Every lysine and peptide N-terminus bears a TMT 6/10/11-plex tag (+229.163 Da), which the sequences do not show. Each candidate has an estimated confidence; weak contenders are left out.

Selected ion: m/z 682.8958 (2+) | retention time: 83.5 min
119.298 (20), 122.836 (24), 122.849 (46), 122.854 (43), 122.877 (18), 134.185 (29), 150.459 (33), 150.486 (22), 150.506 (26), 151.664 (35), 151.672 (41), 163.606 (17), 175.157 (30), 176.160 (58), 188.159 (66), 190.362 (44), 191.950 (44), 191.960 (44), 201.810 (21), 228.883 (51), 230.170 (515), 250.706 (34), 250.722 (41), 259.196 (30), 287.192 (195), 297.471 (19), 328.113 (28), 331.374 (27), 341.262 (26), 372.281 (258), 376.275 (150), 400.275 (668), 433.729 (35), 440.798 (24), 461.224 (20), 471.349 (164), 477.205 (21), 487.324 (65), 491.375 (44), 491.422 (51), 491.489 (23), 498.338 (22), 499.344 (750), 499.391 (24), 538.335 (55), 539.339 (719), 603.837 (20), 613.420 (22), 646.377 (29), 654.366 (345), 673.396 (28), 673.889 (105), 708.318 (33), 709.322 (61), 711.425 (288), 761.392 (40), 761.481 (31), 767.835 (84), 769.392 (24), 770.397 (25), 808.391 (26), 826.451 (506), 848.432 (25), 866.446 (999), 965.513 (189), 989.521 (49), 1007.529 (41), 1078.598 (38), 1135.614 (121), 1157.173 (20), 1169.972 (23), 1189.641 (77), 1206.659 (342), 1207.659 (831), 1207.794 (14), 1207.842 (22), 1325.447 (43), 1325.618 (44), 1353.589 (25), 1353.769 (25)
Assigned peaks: 376.275 y1 | 539.339 y2 | 654.366 y3 | 769.392 y4 | 866.446 y5 | 433.729 y5²⁺ | 965.513 y6 | 1078.598 y7 | 287.192 b1 | 400.275 b2 | 499.344 b3 | 711.425 b5 | 826.451 b6 | 989.521 b7 | 848.432 y5-H2O | 259.196 a1 | 372.281 a2 | 471.349 a3 | 673.889 precursor-H2O²⁺ | 328.113 int PDD | 230.170 cleaved tag
Possible peptides:
* GIVPDDYK (confident)
PTMs: only the fixed ones; Calculated mass: 1363.7753 Da; Mass error: +1.3 ppm; Share of listed intensity explained: 65%; Bond coverage: 7 of 7; Organism: Lacticaseibacillus rhamnosus

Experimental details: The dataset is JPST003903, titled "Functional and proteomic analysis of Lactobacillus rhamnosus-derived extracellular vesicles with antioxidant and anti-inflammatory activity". organism=Lacticaseibacillus rhamnosus. The study compares the proteomes of naturally secreted extracellular vesicles (EVs) and artificially generated cell-derived vesicles (CDVs) from a water kefir isolate of Lactobacillus rhamnosus. The vesicle types were also compared in antioxidant and anti-inflammatory cell assays. Six samples were TMT 6-plex labelled and pooled into one LC-MS/MS run. Conditions of this sample: strain: BS-Pro-8 (KCTC 15876BP); material: bacterial vesicles (extracellular vesicles and cell-derived vesicles, pooled); method: TMT 6-plex, nano-LC C18, Orbitrap Exploris 480; tmt channels: extracellular vesicles and cell-derived vesicles. Cleavage enzyme: trypsin. Spectra were acquired by HCD fragmentation.